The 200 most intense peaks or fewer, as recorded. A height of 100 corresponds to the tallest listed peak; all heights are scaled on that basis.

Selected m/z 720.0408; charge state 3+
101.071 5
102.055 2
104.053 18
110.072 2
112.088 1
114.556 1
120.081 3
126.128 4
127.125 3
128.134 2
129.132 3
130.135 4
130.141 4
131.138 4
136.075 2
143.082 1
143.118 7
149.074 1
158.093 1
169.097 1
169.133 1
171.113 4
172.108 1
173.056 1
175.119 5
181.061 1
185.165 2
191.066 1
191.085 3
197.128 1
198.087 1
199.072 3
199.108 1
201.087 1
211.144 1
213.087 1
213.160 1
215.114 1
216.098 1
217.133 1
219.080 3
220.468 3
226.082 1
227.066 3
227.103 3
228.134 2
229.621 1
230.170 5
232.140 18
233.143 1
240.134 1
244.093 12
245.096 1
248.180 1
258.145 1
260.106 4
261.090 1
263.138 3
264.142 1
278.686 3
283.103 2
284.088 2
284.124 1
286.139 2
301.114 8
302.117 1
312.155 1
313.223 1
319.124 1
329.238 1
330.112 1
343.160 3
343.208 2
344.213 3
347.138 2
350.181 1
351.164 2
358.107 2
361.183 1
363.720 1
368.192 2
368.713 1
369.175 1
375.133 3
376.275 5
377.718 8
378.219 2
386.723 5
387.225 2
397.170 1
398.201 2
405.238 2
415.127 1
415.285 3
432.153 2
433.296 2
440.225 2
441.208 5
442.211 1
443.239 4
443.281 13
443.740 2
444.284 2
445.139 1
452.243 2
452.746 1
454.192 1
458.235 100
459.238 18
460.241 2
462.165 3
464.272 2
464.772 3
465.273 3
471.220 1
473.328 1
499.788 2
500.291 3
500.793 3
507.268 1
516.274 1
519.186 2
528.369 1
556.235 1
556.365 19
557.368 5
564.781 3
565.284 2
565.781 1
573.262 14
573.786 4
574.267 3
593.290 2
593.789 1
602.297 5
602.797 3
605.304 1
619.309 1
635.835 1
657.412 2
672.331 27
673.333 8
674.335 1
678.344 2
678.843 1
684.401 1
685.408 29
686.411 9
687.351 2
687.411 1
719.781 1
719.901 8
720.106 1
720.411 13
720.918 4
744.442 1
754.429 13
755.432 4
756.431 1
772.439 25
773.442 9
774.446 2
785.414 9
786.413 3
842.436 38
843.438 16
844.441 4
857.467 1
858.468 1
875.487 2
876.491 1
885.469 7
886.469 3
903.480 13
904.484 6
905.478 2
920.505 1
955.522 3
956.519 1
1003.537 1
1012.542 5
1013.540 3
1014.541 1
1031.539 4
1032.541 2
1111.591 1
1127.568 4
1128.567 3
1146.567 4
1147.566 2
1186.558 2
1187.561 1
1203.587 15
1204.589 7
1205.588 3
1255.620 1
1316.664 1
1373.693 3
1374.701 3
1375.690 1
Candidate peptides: {"[TMT6plex]-NVLESMQDGLGIVDPEGR": "99%"}
Calculated monoisotopic mass: 2157.0939 Da
Error: +3.1 ppm
Cleavages seen: 17 of 17
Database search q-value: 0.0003
Precursor neutral mass: 2157.101 Da
Order not shown by the fragments: none
Peak identities: 175.119: y1 | 232.140: y2 | 361.183: y3 | 458.235: y4 | 229.621: y4²⁺ | 573.262: y5 | 672.331: y6 | 785.414: y7 | 842.436: y8 | 955.522: y9 | 1012.542: y10 | 1127.568: y11 | 1255.620: y12 | 344.213: b1 | 443.281: b2 | 556.365: b3 | 685.408: b4 | 772.439: b5 | 903.480: b6 | 1031.539: b7 | 1146.567: b8 | 1203.587: b9 | 1316.664: b10 | 1373.693: b11 | 158.093: y1-NH3 | 215.114: y2-NH3 | 440.225: y4-H2O | 441.208: y4-NH3 | 556.235: y5-NH3 | 619.309: y12-H2O²⁺ | 754.429: b5-H2O | 885.469: b6-H2O | 1186.558: b9-NH3 | 415.285: a2 | 528.369: a3 | 657.412: a4 | 744.442: a5 | 875.487: a6 | 1003.537: a7 | 143.118: internal-GL-CO | 171.113: internal-GL | 173.056: internal-DG | 185.165: internal-VL-CO | 191.085: internal-SM-CO | 199.108: internal-PE-CO | 213.087: internal-DP | 213.160: internal-VL | 216.098: internal-QD-CO | 219.080: internal-SM | 227.103: internal-PE | 228.134: internal-GLG | 244.093: internal-QD | 260.106: internal-MQ | 284.124: internal-PEG | 286.139: internal-DGL | 301.114: internal-QDG | 312.155: internal-VDP | 343.160: internal-DGLG | 347.138: internal-SMQ | 375.133: internal-MQD | 432.153: internal-MQDG | 462.165: internal-SMQD | 101.071: immonium Q | 102.055: immonium E | 104.053: immonium M | 112.088: immonium R-NH3 | 230.170: intact tag | 126.128: tag reporter | 127.125: tag reporter | 128.134: tag reporter | 129.132: tag reporter | 130.135: tag reporter | 130.141: tag reporter | 131.138: tag reporter | 233.143: y2 isotope | 245.096: internal-QD isotope | 302.117: internal-QDG isotope | 442.211: y4-NH3 isotope | 444.284: b2 isotope | 459.238: y4 isotope | 460.241: y4 2nd isotope | 557.368: b3 isotope | 574.267: y5 isotope | 673.333: y6 isotope | 674.335: y6 2nd isotope | 686.411: b4 isotope | 687.411: b4 2nd isotope | 755.432: b5-H2O isotope | 756.431: b5-H2O 2nd isotope | 773.442: b5 isotope | 774.446: b5 2nd isotope | 786.413: y7 isotope | 843.438: y8 isotope | 844.441: y8 2nd isotope | 876.491: a6 isotope | 886.469: b6-H2O isotope | 904.484: b6 isotope | 956.519: y9 isotope | 1013.540: y10 isotope | 1014.541: y10 2nd isotope | 1032.541: b7 isotope | 1128.567: y11 isotope | 1147.566: b8 isotope | 1187.561: b9-NH3 isotope | 1204.589: b9 isotope | 1205.588: b9 2nd isotope | 1374.701: b11 isotope

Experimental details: The sample was taken from Oceanidesulfovibrio marinus. Sample conditions: run type: fraction series; strain: CS1; material: cells. Cleaved with trypsin. Fragmentation: HCD; instrument: Q Exactive Plus.